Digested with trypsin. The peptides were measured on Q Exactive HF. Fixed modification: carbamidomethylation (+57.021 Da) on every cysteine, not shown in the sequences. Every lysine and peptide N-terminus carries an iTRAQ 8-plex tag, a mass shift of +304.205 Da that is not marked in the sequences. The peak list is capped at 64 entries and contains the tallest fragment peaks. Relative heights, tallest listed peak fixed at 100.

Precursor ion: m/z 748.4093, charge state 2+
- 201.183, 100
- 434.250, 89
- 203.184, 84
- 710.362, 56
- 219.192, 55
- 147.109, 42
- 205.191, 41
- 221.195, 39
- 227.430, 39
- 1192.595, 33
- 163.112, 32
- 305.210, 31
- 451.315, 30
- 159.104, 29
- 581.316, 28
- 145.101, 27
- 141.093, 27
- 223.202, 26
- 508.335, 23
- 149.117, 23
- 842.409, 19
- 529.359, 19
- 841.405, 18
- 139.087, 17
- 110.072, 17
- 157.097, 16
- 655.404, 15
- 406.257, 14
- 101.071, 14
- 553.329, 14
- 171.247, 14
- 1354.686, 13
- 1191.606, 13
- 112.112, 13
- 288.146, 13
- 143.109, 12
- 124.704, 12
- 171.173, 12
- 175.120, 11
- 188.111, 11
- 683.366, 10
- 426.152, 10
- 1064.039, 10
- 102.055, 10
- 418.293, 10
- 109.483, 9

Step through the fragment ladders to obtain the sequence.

The precursor m/z of 748.4093 at charge 2+ translates to a neutral mass of 1494.804 Da.

y series from the C-terminal end, starting value H2O + H+ (19.018):
y1 451.315: +432.297 = K(+304.21)
y2 508.335: +57.020 = G
y3 655.404: +147.069 = F
From the last y ion to the intact peptide (MH+): 840.41 = a gap, left open

Start at 1.007 (a proton) and follow the b series from the N-terminus:
b1 434.250: +433.243 = E with the terminal +304.21
b2 581.316: +147.066 = F
b3 710.362: +129.046 = E
b4 841.405: +131.043 = M
(MH+ - H2O) less the final b ion: 636.40 = a gap, left open

Match: EFEMFGK, calculated mass 1494.800 Da.

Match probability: 0.99
Explained peaks: y1 at 451.315 | y2 at 508.335 | y3 at 655.404 | b1 at 434.250 | b2 at 581.316 | b3 at 710.362 | b4 at 841.405 | a1 at 406.257 | a2 at 553.329 | Imm-E at 102.055 | tag ion at 305.210 | b4 13C at 842.409